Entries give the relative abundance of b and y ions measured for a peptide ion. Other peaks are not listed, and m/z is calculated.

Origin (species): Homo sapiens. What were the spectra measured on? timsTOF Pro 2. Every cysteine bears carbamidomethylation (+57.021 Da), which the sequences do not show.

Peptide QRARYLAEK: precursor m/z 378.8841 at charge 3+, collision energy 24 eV
256.656 [38] "b4++"
338.188 [49] "b5++"
356.204 [40] "b3"
394.730 [61] "b6++"
425.743 [43] "y7++"
430.248 [66] "b7++"
460.277 [36] "y4"
494.770 [100] "b8++"
503.793 [61] "y8++"
623.340 [23] "y5"
675.369 [28] "b5"
788.453 [10] "b6"
859.490 [14] "b7"

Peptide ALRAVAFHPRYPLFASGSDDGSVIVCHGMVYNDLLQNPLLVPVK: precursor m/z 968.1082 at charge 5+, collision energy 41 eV
343.234 [71] "y3"
383.265 [66] "y7++"
440.287 [67] "y8++"
442.302 [100] "y4"
555.386 [33] "y5"
560.858 [59] "y10++"
668.471 [48] "y6"
731.935 [49] "y13++"
765.523 [43] "y7"
813.467 [59] "y14++"
820.465 [35] "b14++"
866.500 [40] "b8"
879.566 [64] "y8"
928.010 [61] "b17++"
1007.625 [52] "y9"
1086.553 [25] "b20++"
1115.064 [56] "b21++"
1120.709 [28] "y10"
1208.114 [53] "b23++"
1211.653 [79] "y21++"
1233.793 [19] "y11"
1264.656 [20] "b24++"
1304.703 [42] "y23++"
1462.735 [41] "b27++"
1520.268 [19] "y28++"

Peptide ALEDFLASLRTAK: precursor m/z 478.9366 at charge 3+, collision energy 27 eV
373.730 [100] "y7++"
429.198 [40] "b4"
503.806 [61] "y9++"
561.319 [84] "y10++"
609.330 [69] "b11++"
625.841 [66] "y11++"
675.415 [65] "y6"
682.383 [59] "y12++"
746.452 [69] "y7"
859.536 [29] "y8"
1006.604 [25] "y9"

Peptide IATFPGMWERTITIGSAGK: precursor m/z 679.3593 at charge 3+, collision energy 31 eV
286.176 [56] "b3"
419.225 [44] "y5"
433.245 [44] "b4"
566.820 [34] "y11++"
725.380 [30] "y13++"
746.441 [23] "y8"
753.890 [73] "y14++"
802.417 [52] "y15++"
875.951 [100] "y16++"
916.972 [73] "b17++"
926.475 [74] "y17++"
961.993 [46] "y18++"
1132.632 [27] "y11"

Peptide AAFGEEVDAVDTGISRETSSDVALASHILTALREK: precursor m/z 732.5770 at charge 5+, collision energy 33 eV
290.150 [65] "b3"
347.171 [17] "b4"
359.216 [59] "y6++"
432.257 [34] "y3"
476.214 [38] "b5"
540.830 [24] "y9++"
584.346 [25] "y10++"
605.257 [45] "b6"
616.378 [33] "y5"
619.864 [73] "y11++"
676.406 [100] "y12++"
704.325 [28] "b7"
711.925 [94] "y13++"
717.425 [31] "y6"
761.459 [18] "y14++"
818.973 [34] "y15++"
819.352 [88] "b8"
830.509 [23] "y7"
862.489 [28] "y16++"
890.389 [70] "b9"
906.005 [36] "y17++"
943.594 [22] "y8"
956.529 [5] "y18++"
968.450 [17] "b19++"
989.457 [21] "b10"
1069.480 [30] "b21++"
1104.484 [23] "b11"
1119.014 [32] "b22++"
1154.532 [16] "b23++"
1238.722 [19] "y11"
1351.806 [12] "y12"

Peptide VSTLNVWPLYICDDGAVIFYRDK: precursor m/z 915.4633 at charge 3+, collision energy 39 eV
592.309 [98] "y10++"
728.373 [69] "y5"
729.838 [83] "y12++"
897.483 [81] "b8"
972.980 [100] "y16++"
1010.567 [43] "b9"
1066.020 [74] "y17++"
1115.554 [73] "y18++"
1172.575 [77] "y19++"

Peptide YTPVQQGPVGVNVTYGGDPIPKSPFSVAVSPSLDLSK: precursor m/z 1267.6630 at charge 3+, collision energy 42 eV
462.256 [69] "y4"
774.378 [66] "b7"
846.457 [99] "y8"
879.985 [100] "y17++"
985.054 [41] "y19++"
1338.200 [88] "y26++"
1440.748 [26] "b14"
1514.306 [60] "y30++"

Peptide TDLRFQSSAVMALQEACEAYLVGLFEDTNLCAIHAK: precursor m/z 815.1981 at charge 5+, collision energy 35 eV
330.166 [29] "b3"
355.209 [22] "y3"
468.233 [39] "b8++"
468.293 [20] "y4"
486.267 [14] "b4"
503.751 [41] "b9++"
514.271 [23] "y9++"
539.330 [15] "y5"
553.285 [68] "b10++"
571.785 [25] "y10++"
618.806 [31] "b11++"
636.306 [23] "y11++"
654.324 [85] "b12++"
699.361 [22] "y6"
709.840 [30] "y12++"
710.866 [27] "b13++"
761.394 [22] "b6"
766.382 [22] "y13++"
774.896 [29] "b14++"
794.893 [100] "y14++"
812.445 [14] "y7"
839.417 [21] "b15++"
844.427 [27] "y15++"
848.426 [17] "b7"
874.935 [21] "b16++"
900.969 [52] "y16++"
926.488 [13] "y8"
935.458 [15] "b8"
982.501 [32] "y17++"
1006.495 [53] "b9"
1018.020 [17] "y18++"
1019.472 [6] "b18++"
1027.535 [32] "y9"
1054.991 [24] "b19++"
1082.541 [6] "y19++"
1105.564 [15] "b10"
1136.522 [61] "b20++"
1142.562 [19] "y10"
1162.556 [17] "y20++"
1193.064 [17] "b21++"
1198.075 [31] "y21++"
1236.604 [6] "b11"
1262.596 [2] "y22++"
1271.605 [13] "y11"
1307.641 [11] "b12"
1326.625 [22] "y23++"
1327.651 [15] "b24++"
1383.167 [13] "y24++"
1418.673 [7] "y12"
1418.686 [13] "y25++"
1420.725 [8] "b13"
1465.707 [10] "b26++"
1588.779 [8] "y14"

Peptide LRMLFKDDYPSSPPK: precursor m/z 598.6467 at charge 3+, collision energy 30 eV
201.120 [21] "b3++"
244.166 [16] "y2"
258.145 [17] "y5++"
270.192 [18] "b2"
306.671 [30] "y6++"
341.218 [64] "y3"
388.203 [32] "y7++"
395.244 [11] "b6++"
401.233 [6] "b3"
428.250 [56] "y4"
452.757 [28] "b7++"
510.271 [36] "b8++"
514.317 [43] "b4"
515.282 [55] "y5"
567.277 [31] "y10++"
591.802 [78] "b9++"
612.335 [100] "y6"
640.329 [32] "b10++"
640.812 [18] "y11++"
661.385 [61] "b5"
683.845 [17] "b11++"
697.354 [22] "y12++"
727.361 [51] "b12++"
762.874 [44] "y13++"
775.398 [27] "y7"
775.887 [18] "b13++"
789.480 [18] "b6"
890.425 [41] "y8"
904.507 [26] "b7"
1005.452 [24] "y9"
1019.534 [24] "b8"
1133.547 [19] "y10"
1182.598 [14] "b9"
1453.714 [6] "b12"

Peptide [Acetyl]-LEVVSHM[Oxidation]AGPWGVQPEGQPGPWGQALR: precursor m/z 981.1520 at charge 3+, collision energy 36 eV
760.884 [65] "y14++"
854.408 [100] "b7"
916.935 [30] "b17++"
980.495 [74] "y18++"
982.466 [53] "b9"
1230.087 [43] "y23++"
1279.621 [58] "y24++"

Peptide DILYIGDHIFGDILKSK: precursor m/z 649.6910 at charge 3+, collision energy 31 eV
342.202 [57] "b3"
362.240 [70] "y3"
505.266 [46] "b4"
579.338 [25] "y10++"
588.408 [45] "y5"
618.350 [41] "b5"
665.362 [99] "y12++"
721.904 [100] "y13++"
760.456 [46] "y7"
803.435 [67] "y14++"
859.977 [92] "y15++"
907.525 [35] "y8"
916.519 [62] "y16++"
1020.609 [44] "y9"
1040.541 [52] "b9"

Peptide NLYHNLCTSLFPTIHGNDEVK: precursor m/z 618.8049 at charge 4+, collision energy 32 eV
246.181 [24] "y2"
391.198 [23] "b3"
399.691 [30] "y7++"
456.233 [31] "y8++"
490.251 [28] "y4"
506.757 [26] "y9++"
508.735 [30] "b8++"
528.257 [25] "b4"
552.251 [26] "b9++"
555.283 [89] "y10++"
604.294 [25] "y5"
628.817 [100] "y11++"
642.299 [14] "b5"
661.315 [20] "y6"
682.327 [38] "b11++"
685.359 [35] "y12++"
728.875 [23] "y13++"
730.853 [35] "b12++"
755.383 [35] "b6"
779.399 [27] "y14++"
781.377 [32] "b13++"
798.374 [22] "y7"
911.458 [20] "y8"
915.414 [15] "b7"
972.978 [30] "y17++"
1012.506 [17] "y9"
1016.462 [14] "b8"
1103.494 [21] "b9"
1109.559 [35] "y10"
1216.578 [17] "b10"
1256.627 [16] "y11"

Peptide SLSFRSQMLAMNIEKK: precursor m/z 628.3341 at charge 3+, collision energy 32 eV
275.208 [23] "y2"
404.250 [25] "y3"
473.773 [60] "y8++"
539.293 [42] "y9++"
591.325 [43] "b5"
631.377 [9] "y5"
762.418 [36] "y6"
806.416 [43] "b7"
833.455 [39] "y7"
841.939 [100] "y14++"
937.456 [29] "b8"
946.539 [14] "y8"
1050.540 [24] "b9"
1121.577 [27] "b10"
1252.618 [51] "b11"

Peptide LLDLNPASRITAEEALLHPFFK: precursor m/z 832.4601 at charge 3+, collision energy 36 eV
342.202 [18] "b3"
455.286 [48] "b4"
666.382 [39] "b6"
675.361 [47] "y5"
737.419 [52] "b7"
854.467 [47] "b16++"
1021.047 [100] "y18++"
1077.589 [45] "y19++"
1135.102 [40] "y20++"
1191.644 [21] "y21++"